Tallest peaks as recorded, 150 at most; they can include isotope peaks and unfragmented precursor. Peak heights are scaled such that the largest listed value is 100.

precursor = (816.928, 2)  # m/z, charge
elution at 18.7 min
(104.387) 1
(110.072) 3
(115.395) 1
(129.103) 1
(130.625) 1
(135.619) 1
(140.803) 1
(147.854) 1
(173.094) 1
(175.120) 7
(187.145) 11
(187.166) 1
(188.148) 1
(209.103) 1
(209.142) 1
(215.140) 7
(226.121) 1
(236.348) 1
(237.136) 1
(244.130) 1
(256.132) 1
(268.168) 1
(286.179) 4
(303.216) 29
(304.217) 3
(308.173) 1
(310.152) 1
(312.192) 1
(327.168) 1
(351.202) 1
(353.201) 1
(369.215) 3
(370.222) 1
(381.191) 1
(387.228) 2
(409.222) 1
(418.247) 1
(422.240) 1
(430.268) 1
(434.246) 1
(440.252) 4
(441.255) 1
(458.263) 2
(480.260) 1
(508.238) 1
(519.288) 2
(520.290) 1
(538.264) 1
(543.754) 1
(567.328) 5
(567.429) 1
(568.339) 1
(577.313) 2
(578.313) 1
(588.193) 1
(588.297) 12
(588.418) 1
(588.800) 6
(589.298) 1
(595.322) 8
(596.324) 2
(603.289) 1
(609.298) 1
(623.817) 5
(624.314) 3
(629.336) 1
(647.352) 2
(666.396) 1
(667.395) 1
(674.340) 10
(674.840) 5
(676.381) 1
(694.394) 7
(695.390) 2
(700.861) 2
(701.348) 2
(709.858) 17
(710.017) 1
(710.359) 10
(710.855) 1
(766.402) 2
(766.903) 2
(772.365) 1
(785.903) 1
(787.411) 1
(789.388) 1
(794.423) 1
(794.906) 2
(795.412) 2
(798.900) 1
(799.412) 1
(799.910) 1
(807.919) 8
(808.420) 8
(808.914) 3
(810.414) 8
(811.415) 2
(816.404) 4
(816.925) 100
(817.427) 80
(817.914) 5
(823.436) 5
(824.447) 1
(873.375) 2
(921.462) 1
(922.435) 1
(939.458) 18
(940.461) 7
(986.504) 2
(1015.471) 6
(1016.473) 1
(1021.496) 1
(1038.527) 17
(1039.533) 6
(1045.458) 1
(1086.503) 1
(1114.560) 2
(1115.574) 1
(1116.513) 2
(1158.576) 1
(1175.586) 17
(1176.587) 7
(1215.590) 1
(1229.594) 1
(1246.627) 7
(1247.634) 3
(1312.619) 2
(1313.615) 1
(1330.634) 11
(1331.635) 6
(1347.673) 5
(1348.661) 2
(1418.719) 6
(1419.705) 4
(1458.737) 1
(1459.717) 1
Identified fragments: y1 +R at 175.120, y2 +K at 303.216, y3 +D at 418.247, y4 +T at 519.288, y5 +Q at 647.352, y6 +Y at 810.414, y7 +E at 939.458, y8 +V at 1038.527, y9 +H at 1175.586, y9 2+ at 588.297, y10 +A at 1246.627, y10 2+ at 623.817, y11 +T at 1347.673, y11 2+ at 674.340, y12 +A at 1418.719, y12 2+ at 709.858, y13 2+ +I at 766.402, b2 +TI at 215.140, b3 +A at 286.179, b4 +T at 387.228, b5 +A at 458.263, b6 +H at 595.322, b7 +V at 694.394, b8 +E at 823.436, b9 +Y at 986.504, b10 +Q at 1114.560, b12 +TD at 1330.634, b13 +K at 1458.737, y5-H2O at 629.336, y7-NH3 at 922.435, y8-NH3 at 1021.496, y10-NH3 at 1229.594, y12-NH3 2+ at 701.348, b3-H2O at 268.168, b4-H2O at 369.215, b5-H2O at 440.252, b6-H2O at 577.313, b7-H2O at 676.381, b12-H2O at 1312.619, a2 at 187.145, a5 at 430.268, a6 at 567.328, a7 at 666.396, precursor-H2O 2+ at 807.919, precursor 2+ at 816.925, internal AT at 173.094, internal AH at 209.103, internal HV-CO at 209.142, internal HV at 237.136, internal DK at 244.130, internal AHV at 308.173, internal TAH at 310.152, internal ATAH at 381.191, internal TAHV at 409.222, immonium H at 110.072, a2 isotope at 188.148, y2 isotope at 304.217, b4-H2O isotope at 370.222, b5-H2O isotope at 441.255, y4 isotope at 520.290, b6-H2O isotope at 578.313, y9 2+ isotope at 588.800, y9 2+ 2nd isotope at 589.298, b6 isotope at 596.324, y10 2+ isotope at 624.314, a7 isotope at 667.395, y11 2+ isotope at 674.840, y12 2+ isotope at 710.359, y12 2+ 2nd isotope at 710.855, y13 2+ isotope at 766.903, precursor-H2O 2+ isotope at 808.420, precursor-H2O 2+ 2nd isotope at 808.914, y6 isotope at 811.415, precursor 2+ isotope at 817.427, b8 isotope at 824.447, y7 isotope at 940.461, y8 isotope at 1039.533, y9 isotope at 1176.587, y10 isotope at 1247.634, b12-H2O isotope at 1313.615, b12 isotope at 1331.635
Putative peptide: TIATAHVEYQTDKR (0.99)
Elemental formula: C70H113N21O24
Calculated mass: 1631.8267 Da
Share of listed intensity explained: 89%
Cleavages seen: 13 of 13
Source protein: Elongation factor Tu (tuf, A0A4P6HN18)
Order not shown by the fragments: none

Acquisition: Sample conditions: material: cells; genotype: wild type; treatment: electron donor: methanol; dose: 20 mM; medium: sulfate basal medium with cobalt and vitamin B12; time: mid-exponential phase. Proteins were digested with trypsin. Data were collected with HCD fragmentation on Orbitrap Exploris 480.